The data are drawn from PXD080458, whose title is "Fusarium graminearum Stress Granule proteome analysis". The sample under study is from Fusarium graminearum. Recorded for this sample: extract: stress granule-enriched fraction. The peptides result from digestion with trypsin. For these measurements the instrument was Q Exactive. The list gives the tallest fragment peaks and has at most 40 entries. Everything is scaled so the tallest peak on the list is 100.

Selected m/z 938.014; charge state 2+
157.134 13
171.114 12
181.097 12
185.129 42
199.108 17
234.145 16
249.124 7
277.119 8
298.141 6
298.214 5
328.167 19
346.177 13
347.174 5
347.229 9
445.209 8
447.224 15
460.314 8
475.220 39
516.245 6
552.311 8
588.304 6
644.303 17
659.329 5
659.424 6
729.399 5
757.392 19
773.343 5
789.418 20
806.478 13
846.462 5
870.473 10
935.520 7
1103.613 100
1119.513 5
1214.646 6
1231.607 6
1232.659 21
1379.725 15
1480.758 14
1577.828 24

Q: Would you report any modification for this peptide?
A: None.

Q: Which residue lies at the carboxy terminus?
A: Lysine (K)

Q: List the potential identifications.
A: IALPTFEPAEFAQLISK
Conf.: very strong, 99%

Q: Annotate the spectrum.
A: 1103.613 [y10] | 185.129 [b2] | 475.220 [internal PTFE] | 1577.828 [y14] | 1232.659 [y11] | 789.418 [y14(2+)] | 328.167 [internal PTF-H2O] | 199.108 [internal PT] | 644.303 [internal PAEFAQ] | 234.145 [y2] | 1379.725 [y12] | 1480.758 [y13] | 346.177 [internal PTF] | 157.134 [a2] | 806.478 [y7] | 181.097 [internal PT-H2O] | 171.114 [internal PT-CO] | 347.229 [y3] | 277.119 [internal FE] | 552.311 [y10(2+)] | 460.314 [y4] | 445.209 [internal FEPA] | 935.520 [y8] | 249.124 [internal TF] | 1214.646 [y11-H2O] | 516.245 [internal PAEFA] | 298.141 [internal EPA] | 347.174 [internal FAQ] | 298.214 [b3]

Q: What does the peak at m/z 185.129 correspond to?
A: The identity of the m/z 185.129 peak is b2: the first 2 residues (IA), charge 1+.

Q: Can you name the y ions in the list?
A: y2, y3, y4, y7, y8, y10, y11, y12, y13 and y14.

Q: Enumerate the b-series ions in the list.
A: b2 and b3.

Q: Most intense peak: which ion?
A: Peak m/z 1103.613 -> y10: the last 10 residues (PAEFAQLISK), charge 1+.